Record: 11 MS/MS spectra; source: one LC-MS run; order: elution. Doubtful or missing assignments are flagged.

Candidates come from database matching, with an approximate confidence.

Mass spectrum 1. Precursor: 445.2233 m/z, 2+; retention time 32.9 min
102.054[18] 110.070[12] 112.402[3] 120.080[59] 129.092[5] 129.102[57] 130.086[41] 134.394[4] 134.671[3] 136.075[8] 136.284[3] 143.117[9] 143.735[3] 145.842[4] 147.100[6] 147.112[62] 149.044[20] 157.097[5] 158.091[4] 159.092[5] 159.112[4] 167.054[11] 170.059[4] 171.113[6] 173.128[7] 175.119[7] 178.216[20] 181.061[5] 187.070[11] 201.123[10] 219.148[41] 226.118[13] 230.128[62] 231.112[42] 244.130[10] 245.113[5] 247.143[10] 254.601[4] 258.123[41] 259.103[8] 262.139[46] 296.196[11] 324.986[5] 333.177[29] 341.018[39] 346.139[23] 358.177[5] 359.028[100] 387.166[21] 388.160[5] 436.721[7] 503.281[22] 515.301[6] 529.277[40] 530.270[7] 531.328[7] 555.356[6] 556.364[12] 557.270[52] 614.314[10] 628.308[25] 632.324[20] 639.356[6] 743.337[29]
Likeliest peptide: QFE(-h2o)GLADK (prob. 35%)
Fragment ions:
| m/z | ion |
|---|---|
| 120.080 | imm F |
| 129.102 | y1-H2O |
| 130.086 | y1-NH3 |
| 147.112 | y1 |
| 244.130 | y2-H2O |
| 245.113 | y2-NH3 |
| 258.123 | b2-H2O |
| 262.139 | y2 |
| 333.177 | y3 |
| 387.166 | b3 |
| 503.281 | y5 |
| 529.277 | a5 |
| 557.270 | b5 |
| 614.314 | y6 |
| 628.308 | b6 |
| 743.337 | b7 |

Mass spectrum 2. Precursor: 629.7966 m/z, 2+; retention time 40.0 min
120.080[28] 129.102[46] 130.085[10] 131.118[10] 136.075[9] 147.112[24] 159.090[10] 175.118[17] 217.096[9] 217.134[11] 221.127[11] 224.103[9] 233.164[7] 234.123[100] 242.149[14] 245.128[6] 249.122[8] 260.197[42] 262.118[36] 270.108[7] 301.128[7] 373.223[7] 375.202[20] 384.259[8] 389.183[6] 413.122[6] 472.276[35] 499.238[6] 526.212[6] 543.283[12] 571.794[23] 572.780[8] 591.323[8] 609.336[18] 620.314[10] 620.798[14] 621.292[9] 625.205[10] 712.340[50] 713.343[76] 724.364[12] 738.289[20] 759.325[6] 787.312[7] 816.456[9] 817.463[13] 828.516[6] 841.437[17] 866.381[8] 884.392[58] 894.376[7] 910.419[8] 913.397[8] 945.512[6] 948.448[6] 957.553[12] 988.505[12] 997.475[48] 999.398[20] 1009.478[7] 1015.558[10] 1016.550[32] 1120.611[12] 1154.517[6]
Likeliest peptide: NFIC(cam)DHPDIK (prob. 99%)
From protein: Methylmalonate-semialdehyde/malonate-semialdehyde dehydrogenase [acylating], mitochondrial (ALDH6A1, Q02252); Residues: 246-255; Order taken from the database: P7-D8
Fragment ions:
| m/z | ion |
|---|---|
| 120.080 | imm F |
| 129.102 | y1-H2O |
| 130.085 | y1-NH3 |
| 147.112 | y1 |
| 234.123 | a2 |
| 260.197 | y2 |
| 262.118 | b2 |
| 375.202 | b3 |
| 413.122 | C(cam)DH internal |
| 472.276 | y4 |
| 499.238 | y8²⁺ |
| 572.780 | y9²⁺ |
| 591.323 | y5-H2O |
| 609.336 | y5 |
| 620.798 | precursor-H2O²⁺ |
| 724.364 | y6 |
| 759.325 | a6 |
| 787.312 | b6 |
| 866.381 | y7-H2O |
| 884.392 | y7 |
| 997.475 | y8 |
| 999.398 | b8 |

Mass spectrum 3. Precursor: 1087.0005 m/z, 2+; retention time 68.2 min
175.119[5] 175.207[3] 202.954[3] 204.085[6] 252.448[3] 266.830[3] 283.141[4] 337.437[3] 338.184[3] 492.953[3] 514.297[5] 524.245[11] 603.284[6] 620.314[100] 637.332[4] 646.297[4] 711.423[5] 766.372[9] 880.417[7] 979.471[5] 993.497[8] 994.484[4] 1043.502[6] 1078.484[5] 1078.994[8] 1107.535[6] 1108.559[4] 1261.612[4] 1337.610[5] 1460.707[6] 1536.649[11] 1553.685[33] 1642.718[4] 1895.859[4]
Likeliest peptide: SELH(cam)IENLNMEADPGQYR (prob. 70%)
Fragment ions:
| m/z | ion |
|---|---|
| 175.119 | y1 |
| 283.141 | PGQ internal |
| 338.184 | y2 |
| 524.245 | b4 |
| 603.284 | y5-NH3 |
| 620.314 | y5 |
| 637.332 | b5 |
| 766.372 | b6 |
| 880.417 | b7 |
| 993.497 | b8 |
| 1078.484 | precursor-NH3²⁺ |
| 1078.994 | precursor-NH3²⁺ M+1 |
| 1107.535 | b9 |
| 1553.685 | b13 |

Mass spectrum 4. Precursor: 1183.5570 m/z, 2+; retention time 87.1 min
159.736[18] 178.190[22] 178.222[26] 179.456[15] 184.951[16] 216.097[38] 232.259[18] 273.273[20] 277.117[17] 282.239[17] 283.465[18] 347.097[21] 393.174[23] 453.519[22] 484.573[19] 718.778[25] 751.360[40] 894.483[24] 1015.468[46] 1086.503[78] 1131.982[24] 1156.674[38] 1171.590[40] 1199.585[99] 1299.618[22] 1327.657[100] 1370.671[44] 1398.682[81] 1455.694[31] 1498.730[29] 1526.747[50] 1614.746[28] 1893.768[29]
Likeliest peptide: LSELDDRADALQAGASQFETSAA (prob. 90%)
Order taken from the database: L1-D9, S16-A23
Fragment ions:
| m/z | ion |
|---|---|
| 216.097 | SQ internal |
| 277.117 | FE internal |
| 1015.468 | b9 |
| 1086.503 | b10 |
| 1171.590 | a11 |
| 1199.585 | b11 |
| 1327.657 | b12 |
| 1398.682 | b13 |
| 1455.694 | b14 |
| 1526.747 | b15 |

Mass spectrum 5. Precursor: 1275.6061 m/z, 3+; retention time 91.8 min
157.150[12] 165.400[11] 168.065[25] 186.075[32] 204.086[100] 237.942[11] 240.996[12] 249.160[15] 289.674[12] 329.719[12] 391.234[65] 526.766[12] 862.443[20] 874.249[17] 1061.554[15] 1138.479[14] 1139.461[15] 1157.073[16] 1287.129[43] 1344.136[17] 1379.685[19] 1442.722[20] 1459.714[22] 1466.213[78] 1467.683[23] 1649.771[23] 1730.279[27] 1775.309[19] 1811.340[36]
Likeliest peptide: IYGSEEDLC(cam)ALPYHEVYTIQGNSHGKPC(cam)TIPFK via the M+1 peak (prob. 60%)
Fragment ions:
| m/z | ion |
|---|---|
| 249.160 | a2 |
| 391.234 | y3 |
| 862.443 | y7 |
| 1138.479 | b10 |
| 1157.073 | y20²⁺ |
| 1287.129 | y22²⁺ |
| 1442.722 | y13 |

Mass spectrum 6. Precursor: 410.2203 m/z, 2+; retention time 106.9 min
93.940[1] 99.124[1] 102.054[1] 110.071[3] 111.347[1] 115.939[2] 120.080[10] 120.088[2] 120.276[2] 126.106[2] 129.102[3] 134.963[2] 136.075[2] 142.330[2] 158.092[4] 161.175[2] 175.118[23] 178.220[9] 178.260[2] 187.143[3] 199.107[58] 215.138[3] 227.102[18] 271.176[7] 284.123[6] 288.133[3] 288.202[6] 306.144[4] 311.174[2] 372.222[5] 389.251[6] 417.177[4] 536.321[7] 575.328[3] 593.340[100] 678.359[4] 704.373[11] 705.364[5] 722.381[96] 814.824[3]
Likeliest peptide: PEGFTLR (prob. 99%)
From protein: Neurogenic locus notch homolog protein 2 (NOTCH2, Q04721); Residues: 1712-1718; Order taken from the database: none
Fragment ions:
| m/z | ion |
|---|---|
| 102.054 | imm E |
| 120.080 | imm F |
| 158.092 | y1-NH3 |
| 175.118 | y1 |
| 187.143 | TL-CO internal |
| 199.107 | a2 |
| 215.138 | TL internal |
| 227.102 | b2 |
| 271.176 | y2-NH3 |
| 284.123 | b3 |
| 288.133 | GFT-H2O internal |
| 288.202 | y2 |
| 306.144 | GFT internal |
| 372.222 | y3-NH3 |
| 389.251 | y3 |
| 536.321 | y4 |
| 575.328 | y5-H2O |
| 593.340 | y5 |
| 704.373 | y6-H2O |
| 722.381 | y6 |

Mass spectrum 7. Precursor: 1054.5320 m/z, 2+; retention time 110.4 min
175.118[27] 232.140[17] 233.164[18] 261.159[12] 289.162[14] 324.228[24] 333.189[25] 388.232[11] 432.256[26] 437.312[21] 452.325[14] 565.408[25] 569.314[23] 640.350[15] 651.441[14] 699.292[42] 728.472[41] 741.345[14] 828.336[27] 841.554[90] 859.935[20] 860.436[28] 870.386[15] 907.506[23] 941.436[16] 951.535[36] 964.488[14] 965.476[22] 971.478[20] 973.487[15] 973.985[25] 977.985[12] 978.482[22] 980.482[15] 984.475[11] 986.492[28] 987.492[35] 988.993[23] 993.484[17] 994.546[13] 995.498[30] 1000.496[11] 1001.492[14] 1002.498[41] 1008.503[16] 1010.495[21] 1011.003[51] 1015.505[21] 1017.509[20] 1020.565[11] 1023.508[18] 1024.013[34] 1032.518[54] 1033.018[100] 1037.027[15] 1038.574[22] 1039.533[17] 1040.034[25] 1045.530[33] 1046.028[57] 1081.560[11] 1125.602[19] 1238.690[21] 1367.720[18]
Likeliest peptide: LFETVEELSSPLTAHVTGR plus a sodium ion in place of a proton (+21.982 Da), site not determined (prob. 90%)
From protein: Retinoid isomerohydrolase (RPE65, Q16518); Residues: 15-33
Fragment ions:
| m/z | ion |
|---|---|
| 175.118 | y1 |
| 232.140 | y2 |
| 233.164 | a2 |
| 261.159 | b2 |
| 333.189 | y3 |
| 432.256 | y4 |
| 569.314 | y5 |
| 640.350 | y6 |
| 741.345 | b6 |
| 859.935 | y16²⁺ |
| 860.436 | y16²⁺ M+1 |
| 870.386 | b7 |
| 951.535 | y9 |
| 988.993 | y18-H2O²⁺ |
| 1020.565 | y10-H2O |
| 1038.574 | y10 |
| 1045.530 | precursor-H2O²⁺ |
| 1046.028 | precursor-NH3²⁺ |
| 1125.602 | y11 |
| 1238.690 | y12 |
| 1367.720 | y13 |

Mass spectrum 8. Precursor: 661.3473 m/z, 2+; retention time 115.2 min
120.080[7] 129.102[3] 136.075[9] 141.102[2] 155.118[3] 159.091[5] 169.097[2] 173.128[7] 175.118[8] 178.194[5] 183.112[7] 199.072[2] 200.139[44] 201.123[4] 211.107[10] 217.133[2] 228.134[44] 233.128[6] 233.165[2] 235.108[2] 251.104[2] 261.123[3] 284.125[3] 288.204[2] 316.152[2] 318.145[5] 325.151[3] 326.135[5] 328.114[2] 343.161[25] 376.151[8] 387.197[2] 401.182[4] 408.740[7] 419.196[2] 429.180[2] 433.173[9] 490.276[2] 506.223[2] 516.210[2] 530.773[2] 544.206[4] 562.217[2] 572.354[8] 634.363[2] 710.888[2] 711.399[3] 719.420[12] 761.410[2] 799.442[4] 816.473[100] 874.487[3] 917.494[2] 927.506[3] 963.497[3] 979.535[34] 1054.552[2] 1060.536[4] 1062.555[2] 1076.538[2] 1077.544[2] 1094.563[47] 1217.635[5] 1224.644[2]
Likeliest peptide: no confident match

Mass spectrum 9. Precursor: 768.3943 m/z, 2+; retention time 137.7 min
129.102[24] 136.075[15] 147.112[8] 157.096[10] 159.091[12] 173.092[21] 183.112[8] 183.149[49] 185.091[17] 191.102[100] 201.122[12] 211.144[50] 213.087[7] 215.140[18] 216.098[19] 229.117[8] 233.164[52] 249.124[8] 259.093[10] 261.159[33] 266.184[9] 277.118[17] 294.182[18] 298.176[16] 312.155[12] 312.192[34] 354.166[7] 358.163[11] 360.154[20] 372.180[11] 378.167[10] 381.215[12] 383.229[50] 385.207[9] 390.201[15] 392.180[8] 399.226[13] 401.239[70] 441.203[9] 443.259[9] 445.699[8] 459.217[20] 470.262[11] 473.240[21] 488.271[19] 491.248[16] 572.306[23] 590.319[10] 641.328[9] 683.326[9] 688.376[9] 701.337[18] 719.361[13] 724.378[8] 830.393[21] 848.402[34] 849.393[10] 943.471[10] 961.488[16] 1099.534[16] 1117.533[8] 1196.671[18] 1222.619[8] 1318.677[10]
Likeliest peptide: LFETVEELSSPLTA (prob. 99%)
From protein: Retinoid isomerohydrolase (RPE65, Q16518); Residues: 15-28; Order taken from the database: L1-F2, P11-L12, T13-A14
Fragment ions:
| m/z | ion |
|---|---|
| 157.096 | SP-CO internal |
| 173.092 | y2-H2O |
| 183.112 | TV-H2O internal |
| 183.149 | PL-CO internal |
| 185.091 | SP internal |
| 191.102 | y2 |
| 201.122 | TV internal |
| 211.144 | PL internal |
| 215.140 | LT internal |
| 229.117 | VE internal |
| 233.164 | a2 |
| 249.124 | FE-CO internal |
| 259.093 | EE internal |
| 261.159 | b2 |
| 277.118 | FE internal |
| 294.182 | PLT-H2O internal |
| 298.176 | SPL internal |
| 312.192 | PLT internal |
| 358.163 | VEE internal |
| 360.154 | FET-H2O internal |
| 378.167 | FET internal |
| 383.229 | y4-H2O |
| 385.207 | LSSP internal |
| 390.201 | b3 |
| 399.226 | SPLT internal |
| 401.239 | y4 |
| 470.262 | y5-H2O |
| 473.240 | b4-H2O |
| 488.271 | y5 |
| 491.248 | b4 |
| 572.306 | b5-H2O |
| 590.319 | b5 |
| 719.361 | b6 |
| 830.393 | b7-H2O |
| 848.402 | b7 |
| 943.471 | b8-H2O |
| 961.488 | b8 |
| 1117.533 | b10-H2O |

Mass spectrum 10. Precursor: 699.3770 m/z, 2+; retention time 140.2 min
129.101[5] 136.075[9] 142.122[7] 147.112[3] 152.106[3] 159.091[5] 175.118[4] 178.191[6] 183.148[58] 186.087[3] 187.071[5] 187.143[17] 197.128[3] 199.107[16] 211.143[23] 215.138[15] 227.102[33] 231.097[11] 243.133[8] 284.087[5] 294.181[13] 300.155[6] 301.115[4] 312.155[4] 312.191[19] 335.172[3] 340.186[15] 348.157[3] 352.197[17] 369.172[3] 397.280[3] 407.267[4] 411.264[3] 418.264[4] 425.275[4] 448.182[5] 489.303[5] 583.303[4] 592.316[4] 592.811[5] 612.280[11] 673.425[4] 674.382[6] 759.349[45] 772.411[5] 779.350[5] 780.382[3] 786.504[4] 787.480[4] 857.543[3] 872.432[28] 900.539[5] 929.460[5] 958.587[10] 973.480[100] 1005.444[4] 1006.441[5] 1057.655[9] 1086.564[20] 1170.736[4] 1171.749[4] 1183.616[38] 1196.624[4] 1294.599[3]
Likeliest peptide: LTPITIFMEYR(me) (prob. 65%)
Fragment ions:
| m/z | ion |
|---|---|
| 136.075 | imm Y |
| 183.148 | PI-CO internal |
| 187.143 | a2 |
| 197.128 | b2-H2O |
| 199.107 | TP internal |
| 211.143 | PI internal |
| 215.138 | b2 |
| 294.181 | b3-H2O |
| 312.191 | b3 |
| 335.172 | y2-NH3 |
| 352.197 | y2 |
| 397.280 | a4 |
| 407.267 | b4-H2O |
| 425.275 | b4 |
| 583.303 | y9-H2O²⁺ |
| 592.316 | y9²⁺ |
| 612.280 | y4 |
| 759.349 | y5 |
| 872.432 | y6 |
| 973.480 | y7 |
| 1086.564 | y8 |
| 1183.616 | y9 |

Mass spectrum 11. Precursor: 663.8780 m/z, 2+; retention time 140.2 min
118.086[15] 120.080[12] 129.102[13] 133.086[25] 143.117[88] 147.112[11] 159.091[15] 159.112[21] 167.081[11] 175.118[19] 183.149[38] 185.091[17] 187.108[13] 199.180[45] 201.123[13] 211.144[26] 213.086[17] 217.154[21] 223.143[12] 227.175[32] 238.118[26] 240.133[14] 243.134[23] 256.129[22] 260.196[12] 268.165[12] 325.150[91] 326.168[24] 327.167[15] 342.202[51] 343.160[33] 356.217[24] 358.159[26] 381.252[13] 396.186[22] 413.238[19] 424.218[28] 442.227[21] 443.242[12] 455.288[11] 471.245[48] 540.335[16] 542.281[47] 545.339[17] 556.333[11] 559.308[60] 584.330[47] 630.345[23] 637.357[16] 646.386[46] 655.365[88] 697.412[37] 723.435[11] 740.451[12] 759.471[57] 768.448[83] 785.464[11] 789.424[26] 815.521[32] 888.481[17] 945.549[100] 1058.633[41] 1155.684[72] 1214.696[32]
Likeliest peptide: LLADELISPKDI (prob. 60%)
Fragment ions:
| m/z | ion |
|---|---|
| 199.180 | a2 |
| 227.175 | b2 |
| 356.217 | ELI internal |
| 358.159 | DEL internal |
| 413.238 | b4 |
| 471.245 | DELI internal |
| 542.281 | b5 |
| 559.308 | y5 |
| 637.357 | b6-H2O |
| 655.365 | b6 |
| 740.451 | a7 |
| 768.448 | b7 |

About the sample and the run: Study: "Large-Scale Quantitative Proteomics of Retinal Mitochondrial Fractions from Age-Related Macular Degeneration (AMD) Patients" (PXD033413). organism=Homo sapiens. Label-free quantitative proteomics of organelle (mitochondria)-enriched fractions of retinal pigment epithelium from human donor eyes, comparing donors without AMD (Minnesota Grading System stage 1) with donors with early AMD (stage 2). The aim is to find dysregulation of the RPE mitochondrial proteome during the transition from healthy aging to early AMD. RPE pellets freeze/thawed, differential centrifugation to organelle-enriched fraction; surfactant cocktail extraction, precipitation, on-pellet tryptic digestion; nano-LC (65 cm C18, 180 min) Orbitrap Fusion Lumos DDA, HCD, 240k MS1 (IonStar label-free). Experimental condition: material: retinal pigment epithelium, organelle-enriched fraction; clinical group: early AMD (Minnesota Grading System stage 2). Protease used: trypsin. Acquired on Orbitrap Fusion Lumos.